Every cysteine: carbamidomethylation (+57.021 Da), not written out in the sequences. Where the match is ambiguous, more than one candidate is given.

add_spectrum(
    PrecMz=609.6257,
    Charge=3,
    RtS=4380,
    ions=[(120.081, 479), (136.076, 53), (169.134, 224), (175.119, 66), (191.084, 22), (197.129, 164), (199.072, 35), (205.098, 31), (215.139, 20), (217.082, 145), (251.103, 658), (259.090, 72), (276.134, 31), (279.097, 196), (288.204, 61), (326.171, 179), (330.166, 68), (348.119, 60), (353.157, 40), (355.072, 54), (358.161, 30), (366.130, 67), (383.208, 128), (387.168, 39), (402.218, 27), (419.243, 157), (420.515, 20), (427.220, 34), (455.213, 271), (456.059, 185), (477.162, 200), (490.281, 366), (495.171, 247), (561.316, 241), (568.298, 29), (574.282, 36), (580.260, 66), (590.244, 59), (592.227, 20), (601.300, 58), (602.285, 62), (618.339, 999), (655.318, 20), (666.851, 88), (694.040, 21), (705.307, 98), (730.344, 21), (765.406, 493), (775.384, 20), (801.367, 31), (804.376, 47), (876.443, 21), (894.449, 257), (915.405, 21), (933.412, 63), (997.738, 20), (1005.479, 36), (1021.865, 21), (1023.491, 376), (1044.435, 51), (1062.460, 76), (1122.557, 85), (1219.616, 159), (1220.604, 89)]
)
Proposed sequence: DYSEIPVEEFGAAMLR - confident, 99%
PTMs: none; Molecular formula: C81H123N19O27S; Calculated mass: 1825.8557 Da; Mass error: -0.2 ppm; Explained intensity: 90%; Bond coverage: 14 of 15; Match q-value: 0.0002; From protein: Pre-mRNA-splicing factor cwf28 (cwf28, O43031); Organism: Schizosaccharomyces pombe; Precursor neutral mass: 1825.855 Da
Peak assignments: 120.08 F immonium, 136.08 Y immonium, 169.13 internal PV-CO, 175.12 y1+, 197.13 internal PV, 199.07 internal SE-H2O, 205.10 internal FG, 217.08 internal SE, 251.10 a2+, 259.09 internal EE, 276.13 internal FGA, 279.10 b2+, 288.20 y2+, 326.17 internal PVE, 330.17 internal SEI, 348.12 b3-H2O+, 358.16 internal VEE, 366.13 b3+, 383.21 y7++, 402.22 y3-NH3+, 419.24 y3+, 427.22 internal SEIP, 455.21 internal PVEE, 477.16 b4-H2O+, 490.28 y4+, 495.17 b4+, 561.32 y5+, 590.24 b5-H2O+, 601.30 y11-H2O++, 602.29 internal PVEEF, 618.34 y6+, 666.85 y12++, 705.31 b6+, 765.41 y7+, 804.38 b7+, 876.44 y8-H2O+, 894.45 y8+, 915.41 b8-H2O+, 933.41 b8+, 1005.48 y9-H2O+, 1023.49 y9+, 1062.46 b9+, 1122.56 y10+, 1219.62 y11+

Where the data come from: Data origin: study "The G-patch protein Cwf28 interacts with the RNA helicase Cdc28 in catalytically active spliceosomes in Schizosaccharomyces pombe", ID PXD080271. Species: Schizosaccharomyces pombe. The study asks which proteins associate with the essential fission yeast G-patch protein Cwf28, to place it within the spliceosome. Native Cwf28-containing complexes were isolated by tandem affinity purification from a TAP-tagged strain and identified by LC-MS/MS. Two biological replicates were each measured in technical duplicate, with no control pulldown. Recorded for this sample: strain: h- cwf28-TAP::KanMX4; genotype: Cwf28 C-terminally TAP-tagged; material: tandem affinity purification eluate from cells; treatment: bait: Cwf28-TAP; medium: YE + 5S, 32 °C; extract: tandem affinity purification, tryptic digest. The proteins had been digested by trypsin. The spectra come from LTQ Orbitrap Elite, and fragmentation was by HCD.